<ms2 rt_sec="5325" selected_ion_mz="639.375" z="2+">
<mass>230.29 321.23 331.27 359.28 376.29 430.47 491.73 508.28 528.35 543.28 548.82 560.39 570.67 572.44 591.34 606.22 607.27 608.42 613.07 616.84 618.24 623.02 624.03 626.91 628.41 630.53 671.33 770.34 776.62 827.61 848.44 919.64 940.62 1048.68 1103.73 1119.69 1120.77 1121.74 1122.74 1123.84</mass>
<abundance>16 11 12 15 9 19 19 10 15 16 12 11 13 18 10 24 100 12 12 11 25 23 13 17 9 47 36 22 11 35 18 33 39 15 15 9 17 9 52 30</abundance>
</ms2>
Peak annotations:
y4 508.28
y5 +V 607.27
y7 +LQ 848.44
y8 +A 919.64
b1 +(+229.16)-E 359.28
b2 +A 430.47
b3 +L 543.28
b4 +Q 671.33
b5 +V 770.34
b6 +G 827.61
b7 +L 940.62
b8 +Y 1103.73
y2-NH3 321.23
a1 331.27
precursor-H2O++ 630.53
y5 isotope 608.42
Top candidate: (+229.16)-EALQVGLYR (prob. 99%)
Formula: C55[13C]4H97N14[15N]O16 | Theoretical neutral mass: 1276.7342 Da | Explained intensity: 52% | Cleavages seen: 8 of 8 | Taxon: Paratrimastix pyriformis | Measured neutral mass: 1276.735 Da | Residues whose order the peaks leave open: none

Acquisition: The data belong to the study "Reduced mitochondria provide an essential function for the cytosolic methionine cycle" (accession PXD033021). The sample analysed here came from Paratrimastix pyriformis. Experimental condition: material: cells; tmt channels: differential centrifugation subcellular fractions (LOPIT). Proteins were proteolysed with trypsin. Instrument: Orbitrap Fusion; fragmentation: CID. Low-resolution MS/MS; allow 0.5 m/z on fragment masses.